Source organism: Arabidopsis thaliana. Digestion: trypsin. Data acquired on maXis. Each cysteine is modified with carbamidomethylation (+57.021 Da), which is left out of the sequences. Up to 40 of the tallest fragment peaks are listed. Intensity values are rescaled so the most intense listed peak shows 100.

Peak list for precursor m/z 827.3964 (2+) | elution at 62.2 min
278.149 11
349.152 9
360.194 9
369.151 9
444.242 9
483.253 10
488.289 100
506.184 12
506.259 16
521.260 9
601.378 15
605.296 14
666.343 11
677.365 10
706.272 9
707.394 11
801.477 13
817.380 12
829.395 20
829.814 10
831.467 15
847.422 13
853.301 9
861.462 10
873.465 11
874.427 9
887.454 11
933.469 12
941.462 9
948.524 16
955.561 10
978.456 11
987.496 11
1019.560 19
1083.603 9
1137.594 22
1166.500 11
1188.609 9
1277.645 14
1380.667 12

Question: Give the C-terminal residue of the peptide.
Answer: K, that is, lysine.

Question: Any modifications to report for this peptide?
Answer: Yes. The peptide carries the following: oxidation on M8.

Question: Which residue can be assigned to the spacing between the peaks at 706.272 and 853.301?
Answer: The step is 147.029; methionine (M) with oxidation has residue mass 147.035 and matches it.

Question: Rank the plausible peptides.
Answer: DGGFEEAM[Oxidation]SLLPIMK 99%

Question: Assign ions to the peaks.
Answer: y2 = 278.15 | y4 = 488.29 | b5 = 506.18 | y5 = 601.38 | b7 = 706.27 | b8 = 853.30 | y8 = 948.52 | y9-CH4SO = 955.56 | y9 = 1019.56 | b11 = 1166.50 | y11 = 1277.65